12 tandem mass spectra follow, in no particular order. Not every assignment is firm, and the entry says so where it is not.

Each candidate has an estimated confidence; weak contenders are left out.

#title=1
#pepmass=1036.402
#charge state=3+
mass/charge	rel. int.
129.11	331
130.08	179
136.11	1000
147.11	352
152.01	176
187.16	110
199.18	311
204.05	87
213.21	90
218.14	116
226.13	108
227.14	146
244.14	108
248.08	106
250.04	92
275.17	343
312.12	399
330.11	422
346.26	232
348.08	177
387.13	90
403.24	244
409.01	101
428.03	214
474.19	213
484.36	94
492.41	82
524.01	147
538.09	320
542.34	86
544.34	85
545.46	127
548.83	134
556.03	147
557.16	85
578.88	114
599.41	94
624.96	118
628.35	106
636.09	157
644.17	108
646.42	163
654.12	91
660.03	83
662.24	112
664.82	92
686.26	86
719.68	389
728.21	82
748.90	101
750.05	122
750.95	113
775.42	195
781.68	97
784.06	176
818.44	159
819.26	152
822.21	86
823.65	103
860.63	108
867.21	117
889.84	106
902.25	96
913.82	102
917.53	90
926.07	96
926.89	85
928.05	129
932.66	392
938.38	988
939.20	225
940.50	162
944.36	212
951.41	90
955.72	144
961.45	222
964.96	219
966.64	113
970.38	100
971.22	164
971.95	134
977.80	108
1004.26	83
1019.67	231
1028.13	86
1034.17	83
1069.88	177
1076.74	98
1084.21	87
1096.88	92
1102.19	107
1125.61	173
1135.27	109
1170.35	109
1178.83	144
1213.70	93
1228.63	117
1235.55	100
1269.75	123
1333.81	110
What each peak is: nothing assigned
ID: unassigned

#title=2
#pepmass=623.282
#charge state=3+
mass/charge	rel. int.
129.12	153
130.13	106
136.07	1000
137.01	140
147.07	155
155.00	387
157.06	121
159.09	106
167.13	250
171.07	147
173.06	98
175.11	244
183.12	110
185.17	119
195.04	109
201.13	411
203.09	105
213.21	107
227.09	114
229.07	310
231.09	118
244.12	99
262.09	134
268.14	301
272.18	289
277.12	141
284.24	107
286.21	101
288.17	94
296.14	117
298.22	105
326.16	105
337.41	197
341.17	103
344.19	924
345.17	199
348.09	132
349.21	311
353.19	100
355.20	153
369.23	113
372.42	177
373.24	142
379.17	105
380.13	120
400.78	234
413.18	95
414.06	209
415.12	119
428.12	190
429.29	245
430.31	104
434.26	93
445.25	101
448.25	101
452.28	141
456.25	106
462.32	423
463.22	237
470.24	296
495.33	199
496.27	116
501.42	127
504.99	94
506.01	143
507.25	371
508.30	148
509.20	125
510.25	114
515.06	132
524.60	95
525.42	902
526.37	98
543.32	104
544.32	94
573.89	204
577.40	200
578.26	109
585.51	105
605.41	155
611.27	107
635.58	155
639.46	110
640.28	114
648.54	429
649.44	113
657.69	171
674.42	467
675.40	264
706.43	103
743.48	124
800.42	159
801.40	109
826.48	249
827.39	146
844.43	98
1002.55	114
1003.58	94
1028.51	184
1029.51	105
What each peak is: 349.21 -> y3, 462.32 -> y4, 577.40 -> y5, 674.42 -> y6, 229.07 -> b2, 344.19 -> b3, 611.27 -> b6, 445.25 -> y4-17, 844.43 -> y8-98, 326.16 -> b3-18, 201.13 -> a2, 175.11 -> y1 or y3^2, 706.43 -> b7-18 or y13^2, 675.40 -> y6 iso1
ID: IDDIPGLSDTS[Phospho]PDLSSR
Confidence in the match: 0.90
Molecular formula: C74H123N20O34P | Calculated monoisotopic mass: 1866.8248 Da | Taxon: Mus musculus

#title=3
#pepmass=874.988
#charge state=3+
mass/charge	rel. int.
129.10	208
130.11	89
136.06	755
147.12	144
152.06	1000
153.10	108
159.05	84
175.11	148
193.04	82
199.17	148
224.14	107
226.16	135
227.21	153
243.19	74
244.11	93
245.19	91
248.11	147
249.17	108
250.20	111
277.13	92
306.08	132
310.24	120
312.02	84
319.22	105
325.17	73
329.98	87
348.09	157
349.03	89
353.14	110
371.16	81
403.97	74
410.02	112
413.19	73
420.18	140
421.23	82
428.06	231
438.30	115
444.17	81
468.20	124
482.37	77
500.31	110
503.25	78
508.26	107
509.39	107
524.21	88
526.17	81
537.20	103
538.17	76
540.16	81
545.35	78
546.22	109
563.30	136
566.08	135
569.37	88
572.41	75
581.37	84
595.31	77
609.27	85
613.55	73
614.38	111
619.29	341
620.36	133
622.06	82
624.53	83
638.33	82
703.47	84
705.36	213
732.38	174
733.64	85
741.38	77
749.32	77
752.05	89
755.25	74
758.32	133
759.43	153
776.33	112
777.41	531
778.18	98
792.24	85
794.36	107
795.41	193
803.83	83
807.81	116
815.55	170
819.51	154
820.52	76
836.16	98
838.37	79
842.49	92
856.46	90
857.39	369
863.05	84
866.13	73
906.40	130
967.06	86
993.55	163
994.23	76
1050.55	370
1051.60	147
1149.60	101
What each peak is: 175.11 -> y1, 319.22 -> y3, 619.29 -> y6, 732.38 -> y7, 819.51 -> y8, 906.40 -> y9, 993.55 -> y10, 1050.55 -> y11, 1149.60 -> y12, 545.35 -> y5-17, 348.09 -> b3-98, 842.49 -> precursor-98^3, 620.36 -> y6 iso1, 820.52 -> y8 iso1, 1051.60 -> y11 iso1
ID: S[Phospho]T[Phospho]PESGESDKES[Phospho]VGSSSLGNEGSR
Confidence in the match: 0.25
Runners-up: S[Phospho]T[Phospho]PESGES[Phospho]DKESVGSSSLGNEGSR (confidence 0.20); S[Phospho]T[Phospho]PES[Phospho]GESDKESVGSSSLGNEGSR (confidence 0.15); ST[Phospho]PESGES[Phospho]DKES[Phospho]VGSSSLGNEGSR (confidence 0.10); other (confidence 0.30)
Positional isomers that this scan does not fully resolve.

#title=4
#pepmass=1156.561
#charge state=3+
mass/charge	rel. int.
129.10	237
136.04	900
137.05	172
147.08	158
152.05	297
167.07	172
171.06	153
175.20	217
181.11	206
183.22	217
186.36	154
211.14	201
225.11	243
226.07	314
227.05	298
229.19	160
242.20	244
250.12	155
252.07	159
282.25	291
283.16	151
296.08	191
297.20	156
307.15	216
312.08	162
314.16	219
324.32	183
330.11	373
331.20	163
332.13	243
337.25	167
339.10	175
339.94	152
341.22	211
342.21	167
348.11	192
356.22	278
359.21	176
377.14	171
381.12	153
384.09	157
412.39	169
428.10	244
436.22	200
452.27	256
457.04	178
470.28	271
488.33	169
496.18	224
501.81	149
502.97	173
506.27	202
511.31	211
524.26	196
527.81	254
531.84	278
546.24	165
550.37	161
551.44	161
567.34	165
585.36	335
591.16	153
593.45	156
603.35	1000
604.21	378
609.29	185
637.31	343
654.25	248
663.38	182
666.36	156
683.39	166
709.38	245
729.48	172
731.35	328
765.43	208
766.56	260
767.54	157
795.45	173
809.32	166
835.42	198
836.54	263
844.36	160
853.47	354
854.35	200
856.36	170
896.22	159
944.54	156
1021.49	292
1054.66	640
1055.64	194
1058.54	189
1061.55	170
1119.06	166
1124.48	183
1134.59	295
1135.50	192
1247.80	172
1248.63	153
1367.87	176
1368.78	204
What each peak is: nothing assigned
ID: no confident match

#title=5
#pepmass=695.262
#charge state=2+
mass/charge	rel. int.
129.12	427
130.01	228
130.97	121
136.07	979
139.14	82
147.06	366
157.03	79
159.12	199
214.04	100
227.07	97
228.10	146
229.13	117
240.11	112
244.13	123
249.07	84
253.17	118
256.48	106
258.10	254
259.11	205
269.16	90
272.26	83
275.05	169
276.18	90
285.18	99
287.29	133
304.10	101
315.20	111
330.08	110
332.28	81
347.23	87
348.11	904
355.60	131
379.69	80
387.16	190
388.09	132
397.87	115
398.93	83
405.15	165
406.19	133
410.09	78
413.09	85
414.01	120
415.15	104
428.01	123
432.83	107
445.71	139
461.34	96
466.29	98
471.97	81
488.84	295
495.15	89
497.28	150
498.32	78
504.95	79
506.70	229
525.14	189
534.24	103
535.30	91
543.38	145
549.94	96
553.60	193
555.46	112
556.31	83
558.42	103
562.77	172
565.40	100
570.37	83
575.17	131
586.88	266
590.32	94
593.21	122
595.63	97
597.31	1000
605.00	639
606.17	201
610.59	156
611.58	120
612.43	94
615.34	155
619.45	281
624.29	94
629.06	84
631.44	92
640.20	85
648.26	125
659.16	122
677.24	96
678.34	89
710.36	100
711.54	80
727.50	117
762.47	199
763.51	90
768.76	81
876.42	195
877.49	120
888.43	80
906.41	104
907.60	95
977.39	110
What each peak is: 147.06 -> y1, 405.15 -> y3, 534.24 -> y4, 648.26 -> y5, 762.47 -> y6, 876.42 -> y7, 977.39 -> y8, 159.12 -> b2, 413.09 -> b4, 129.12 -> y1-18, 228.10 -> b3-98, 315.20 -> b4-98, 763.51 -> y6 iso1, 877.49 -> y7 iso1
ID: TGS[Phospho]STNNNEEEK
Confidence in the match: 0.70
Runners-up: TGSS[Phospho]TNNNEEEK (confidence 0.30)
Positional isomers that this scan does not fully resolve.
Taxon: Mus musculus

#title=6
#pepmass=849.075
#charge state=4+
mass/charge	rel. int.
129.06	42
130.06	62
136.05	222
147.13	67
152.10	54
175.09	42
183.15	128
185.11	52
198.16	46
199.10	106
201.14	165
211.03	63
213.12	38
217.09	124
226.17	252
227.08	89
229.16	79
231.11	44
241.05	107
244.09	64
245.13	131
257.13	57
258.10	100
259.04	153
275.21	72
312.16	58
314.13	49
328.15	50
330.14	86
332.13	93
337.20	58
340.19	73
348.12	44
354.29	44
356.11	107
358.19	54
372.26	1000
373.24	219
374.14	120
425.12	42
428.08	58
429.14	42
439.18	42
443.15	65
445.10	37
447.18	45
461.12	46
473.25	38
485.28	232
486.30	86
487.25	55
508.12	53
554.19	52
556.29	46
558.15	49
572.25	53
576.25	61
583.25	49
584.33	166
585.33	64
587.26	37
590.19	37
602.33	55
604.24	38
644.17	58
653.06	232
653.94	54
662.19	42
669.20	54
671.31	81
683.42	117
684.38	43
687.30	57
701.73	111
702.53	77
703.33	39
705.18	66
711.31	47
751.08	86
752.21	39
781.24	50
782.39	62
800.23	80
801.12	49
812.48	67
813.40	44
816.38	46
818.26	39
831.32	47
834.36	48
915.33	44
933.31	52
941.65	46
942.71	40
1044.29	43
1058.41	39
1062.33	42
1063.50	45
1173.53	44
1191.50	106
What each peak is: 147.13 -> y1, 275.21 -> y2, 372.26 -> y3, 485.28 -> y4, 584.33 -> y5, 683.42 -> y6, 812.48 -> y7, 229.16 -> b2, 358.19 -> b3, 602.33 -> b5, 933.31 -> b8, 1062.33 -> b9, 1191.50 -> b10, 130.06 -> y1-17, 257.13 -> y2-18, 258.10 -> y2-17, 671.31 -> b6-18, 800.23 -> b7-18, 915.33 -> b8-18, 201.14 -> a2, 330.14 -> a3, 373.24 -> y3 iso1, 486.30 -> y4 iso1, 585.33 -> y5 iso1, 684.38 -> y6 iso1, 801.12 -> b7-18 iso1, 813.40 -> y7 iso1
ID: EVEEDSEDEEMS[Phospho]EDEDDSSGEEEVVIPQK
Confidence in the match: 0.40
Runners-up: EVEEDSEDEEMSEDEDDS[Phospho]SGEEEVVIPQK (confidence 0.35); EVEEDSEDEEMSEDEDDSS[Phospho]GEEEVVIPQK (confidence 0.20)
Positional isomers that this scan does not fully resolve.
Taxon: Mus musculus

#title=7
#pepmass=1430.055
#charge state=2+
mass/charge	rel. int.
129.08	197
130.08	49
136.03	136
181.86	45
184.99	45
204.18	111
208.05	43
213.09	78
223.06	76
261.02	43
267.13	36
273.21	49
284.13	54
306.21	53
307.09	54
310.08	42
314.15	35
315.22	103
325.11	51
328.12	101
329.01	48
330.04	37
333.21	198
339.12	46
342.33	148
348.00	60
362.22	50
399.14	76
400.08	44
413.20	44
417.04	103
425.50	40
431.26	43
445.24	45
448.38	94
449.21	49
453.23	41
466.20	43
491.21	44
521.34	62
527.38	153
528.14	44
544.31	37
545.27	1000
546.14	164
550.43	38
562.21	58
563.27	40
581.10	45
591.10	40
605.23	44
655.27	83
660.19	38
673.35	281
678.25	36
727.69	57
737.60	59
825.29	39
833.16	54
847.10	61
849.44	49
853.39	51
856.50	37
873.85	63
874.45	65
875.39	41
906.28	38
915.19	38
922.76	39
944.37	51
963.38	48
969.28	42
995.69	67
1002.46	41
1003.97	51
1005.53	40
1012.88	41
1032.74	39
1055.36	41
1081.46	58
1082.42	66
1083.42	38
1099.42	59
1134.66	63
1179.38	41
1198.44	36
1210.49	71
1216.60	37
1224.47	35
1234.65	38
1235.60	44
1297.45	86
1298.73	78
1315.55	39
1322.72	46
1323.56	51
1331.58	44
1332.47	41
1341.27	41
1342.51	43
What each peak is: nothing assigned
ID: unknown

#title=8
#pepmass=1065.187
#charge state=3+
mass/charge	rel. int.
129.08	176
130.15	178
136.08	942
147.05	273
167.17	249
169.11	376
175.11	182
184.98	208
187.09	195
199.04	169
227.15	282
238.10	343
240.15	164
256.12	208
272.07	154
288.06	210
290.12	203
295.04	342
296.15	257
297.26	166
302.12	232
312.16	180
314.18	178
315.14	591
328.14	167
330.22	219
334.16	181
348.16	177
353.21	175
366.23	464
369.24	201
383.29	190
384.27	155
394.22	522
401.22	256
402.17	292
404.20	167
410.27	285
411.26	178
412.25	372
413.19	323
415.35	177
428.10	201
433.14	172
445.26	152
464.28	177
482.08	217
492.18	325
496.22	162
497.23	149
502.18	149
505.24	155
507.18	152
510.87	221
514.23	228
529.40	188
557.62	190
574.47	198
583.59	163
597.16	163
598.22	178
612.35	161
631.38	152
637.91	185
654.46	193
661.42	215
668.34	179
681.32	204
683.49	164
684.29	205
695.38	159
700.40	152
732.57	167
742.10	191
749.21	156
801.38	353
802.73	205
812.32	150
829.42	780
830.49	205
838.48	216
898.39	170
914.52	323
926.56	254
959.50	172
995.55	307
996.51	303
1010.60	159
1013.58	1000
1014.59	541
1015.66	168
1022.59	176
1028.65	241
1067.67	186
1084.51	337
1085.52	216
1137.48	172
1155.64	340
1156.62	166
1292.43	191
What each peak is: nothing assigned
ID: no peptide assigned

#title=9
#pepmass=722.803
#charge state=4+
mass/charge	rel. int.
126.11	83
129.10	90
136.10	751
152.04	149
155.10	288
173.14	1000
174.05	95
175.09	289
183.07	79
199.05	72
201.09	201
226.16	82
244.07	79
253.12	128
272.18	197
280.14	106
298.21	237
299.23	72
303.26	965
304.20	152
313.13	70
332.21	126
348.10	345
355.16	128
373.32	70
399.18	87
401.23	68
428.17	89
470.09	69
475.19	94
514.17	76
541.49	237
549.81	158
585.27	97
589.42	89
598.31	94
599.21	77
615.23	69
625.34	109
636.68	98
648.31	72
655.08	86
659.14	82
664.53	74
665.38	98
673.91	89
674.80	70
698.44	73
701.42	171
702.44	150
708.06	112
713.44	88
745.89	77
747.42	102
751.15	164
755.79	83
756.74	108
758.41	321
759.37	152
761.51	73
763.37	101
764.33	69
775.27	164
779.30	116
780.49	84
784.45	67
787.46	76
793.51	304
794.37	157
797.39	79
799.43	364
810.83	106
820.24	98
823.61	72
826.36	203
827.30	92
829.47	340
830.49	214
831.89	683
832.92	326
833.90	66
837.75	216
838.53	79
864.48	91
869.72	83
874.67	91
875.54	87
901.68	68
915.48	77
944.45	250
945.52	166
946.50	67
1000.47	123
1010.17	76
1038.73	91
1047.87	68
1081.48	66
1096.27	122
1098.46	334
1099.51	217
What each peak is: 175.09 -> y1, 303.26 -> y2, 475.19 -> y4, 701.42 -> y6, 758.41 -> y7, 829.47 -> y8, 944.45 -> y9, 1081.48 -> y10, 541.49 -> y10^2, 598.31 -> y11^2, 755.79 -> y14^2, 201.09 -> b2, 373.32 -> b4, 401.23 -> y3-17, 183.07 -> b2-18, 298.21 -> b3-18, 355.16 -> b4-18, 173.14 -> a2, 874.67 -> y17-98^2 or y16^2, 759.37 -> y7 iso1, 830.49 -> y8 iso1, 945.52 -> y9 iso1
ID: SLDGAEFS[Phospho]RPAS[Phospho]VSENHDAGPEGDKR
Confidence in the match: 0.40
Runners-up: SLDGAEFSRPAS[Phospho]VS[Phospho]ENHDAGPEGDKR (confidence 0.25); SLDGAEFS[Phospho]RPASVS[Phospho]ENHDAGPEGDKR (confidence 0.15); S[Phospho]LDGAEFS[Phospho]RPASVSENHDAGPEGDKR (confidence 0.05)
Positional isomers that this scan does not fully resolve.
Taxon: Mus musculus

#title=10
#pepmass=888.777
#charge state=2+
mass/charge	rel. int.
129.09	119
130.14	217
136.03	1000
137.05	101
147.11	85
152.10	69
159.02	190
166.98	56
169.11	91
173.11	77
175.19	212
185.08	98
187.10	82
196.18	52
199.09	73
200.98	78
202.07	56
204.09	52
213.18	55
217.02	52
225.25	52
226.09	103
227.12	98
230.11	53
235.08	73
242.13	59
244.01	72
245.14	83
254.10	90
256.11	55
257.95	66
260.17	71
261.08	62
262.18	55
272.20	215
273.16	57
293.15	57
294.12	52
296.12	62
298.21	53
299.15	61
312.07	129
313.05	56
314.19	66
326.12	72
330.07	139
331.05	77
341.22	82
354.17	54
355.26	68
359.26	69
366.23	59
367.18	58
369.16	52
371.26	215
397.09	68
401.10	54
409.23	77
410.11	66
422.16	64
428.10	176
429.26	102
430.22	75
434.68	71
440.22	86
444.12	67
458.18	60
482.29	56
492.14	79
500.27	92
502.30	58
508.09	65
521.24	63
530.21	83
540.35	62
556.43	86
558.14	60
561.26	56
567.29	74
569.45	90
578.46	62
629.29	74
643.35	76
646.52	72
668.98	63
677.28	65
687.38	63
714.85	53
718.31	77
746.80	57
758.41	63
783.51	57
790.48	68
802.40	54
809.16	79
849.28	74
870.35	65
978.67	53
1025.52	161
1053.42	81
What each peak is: nothing assigned
ID: unknown

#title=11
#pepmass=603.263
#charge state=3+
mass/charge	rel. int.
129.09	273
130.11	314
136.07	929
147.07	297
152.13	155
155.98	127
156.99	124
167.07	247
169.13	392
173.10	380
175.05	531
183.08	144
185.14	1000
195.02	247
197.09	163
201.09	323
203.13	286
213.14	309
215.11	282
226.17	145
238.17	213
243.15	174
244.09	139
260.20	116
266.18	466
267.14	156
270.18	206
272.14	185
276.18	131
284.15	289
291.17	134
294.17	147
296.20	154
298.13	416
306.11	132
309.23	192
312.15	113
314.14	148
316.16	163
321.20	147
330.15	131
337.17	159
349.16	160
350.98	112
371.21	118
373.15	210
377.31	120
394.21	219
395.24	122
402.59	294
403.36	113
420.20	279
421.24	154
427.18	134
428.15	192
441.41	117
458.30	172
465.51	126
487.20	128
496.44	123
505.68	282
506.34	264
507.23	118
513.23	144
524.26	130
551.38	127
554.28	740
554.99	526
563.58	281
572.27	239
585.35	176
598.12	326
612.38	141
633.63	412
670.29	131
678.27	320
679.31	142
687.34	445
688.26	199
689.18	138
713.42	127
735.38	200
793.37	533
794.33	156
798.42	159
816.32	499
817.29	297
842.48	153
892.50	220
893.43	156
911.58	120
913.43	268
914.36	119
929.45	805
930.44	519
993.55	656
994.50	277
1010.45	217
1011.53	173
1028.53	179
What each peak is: 147.07 -> y1, 284.15 -> y2, 371.21 -> y3, 458.30 -> y4, 572.27 -> y5, 687.34 -> y6, 816.32 -> y7, 929.45 -> y8, 1028.53 -> y9, 203.13 -> b2, 316.16 -> b3, 129.09 -> y1-18, 130.11 -> y1-17, 266.18 -> y2-18, 298.13 -> b3-18, 427.18 -> b4-18, 175.05 -> a2, 554.28 -> y5-18 or y10-18^2, 670.29 -> y6-17 or b13-98^2, 688.26 -> y6 iso1, 817.29 -> y7 iso1, 930.44 -> y8 iso1
ID: DSLEAS[Phospho]PVLEDNSSHK
Confidence in the match: 0.99
Molecular formula: C71H115N20O33P | Calculated monoisotopic mass: 1806.7673 Da | Taxon: Mus musculus

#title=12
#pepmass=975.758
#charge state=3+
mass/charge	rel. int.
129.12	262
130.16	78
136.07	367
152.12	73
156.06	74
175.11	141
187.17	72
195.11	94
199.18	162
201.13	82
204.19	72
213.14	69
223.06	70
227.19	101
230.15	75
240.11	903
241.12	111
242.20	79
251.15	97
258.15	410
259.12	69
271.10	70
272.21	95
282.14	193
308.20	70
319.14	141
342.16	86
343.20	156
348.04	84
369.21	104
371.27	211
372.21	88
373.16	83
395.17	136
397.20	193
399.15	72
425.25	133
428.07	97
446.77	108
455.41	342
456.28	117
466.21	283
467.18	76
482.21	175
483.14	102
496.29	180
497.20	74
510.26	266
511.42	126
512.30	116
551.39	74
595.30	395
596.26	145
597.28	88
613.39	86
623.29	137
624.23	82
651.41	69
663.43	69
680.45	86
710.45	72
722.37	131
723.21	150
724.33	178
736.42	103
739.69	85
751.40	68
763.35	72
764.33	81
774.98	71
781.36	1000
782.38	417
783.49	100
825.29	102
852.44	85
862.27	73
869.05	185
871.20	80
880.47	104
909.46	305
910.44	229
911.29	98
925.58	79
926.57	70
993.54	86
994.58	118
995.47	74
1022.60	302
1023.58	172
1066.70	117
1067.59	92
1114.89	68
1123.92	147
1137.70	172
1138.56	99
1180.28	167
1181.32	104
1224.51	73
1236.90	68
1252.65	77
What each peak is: 175.11 -> y1, 466.21 -> y4, 595.30 -> y5, 724.33 -> y6, 781.36 -> y7, 909.46 -> y8, 455.41 -> y8^2, 1022.60 -> y9, 1137.70 -> y10, 710.45 -> y12^2, 258.15 -> b3, 371.27 -> b4, 880.47 -> b9, 993.54 -> b10, 763.35 -> y7-18, 764.33 -> y7-17, 240.11 -> b3-18, 230.15 -> a3, 343.20 -> a4, 852.44 -> a9 or y23^3, 467.18 -> y4 iso1, 596.26 -> y5 iso1, 782.38 -> y7 iso1, 1138.56 -> y10 iso1
ID: GSIILDSGHLSTASS[Phospho]S[Phospho]DDLKGEEGSFR
Confidence in the match: 0.20
Runners-up: GSIILDSGHLSTAS[Phospho]SS[Phospho]DDLKGEEGSFR (confidence 0.20); GSIILDSGHLSTAS[Phospho]S[Phospho]SDDLKGEEGSFR (confidence 0.10); GSIILDSGHLS[Phospho]TASSS[Phospho]DDLKGEEGSFR (confidence 0.10); other (confidence 0.40)
Positional isomers that this scan does not fully resolve.

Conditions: The sample was taken from Mus musculus. Instrument for these spectra: Orbitrap Fusion Lumos. Expect fragment mass errors of up to 0.5 m/z.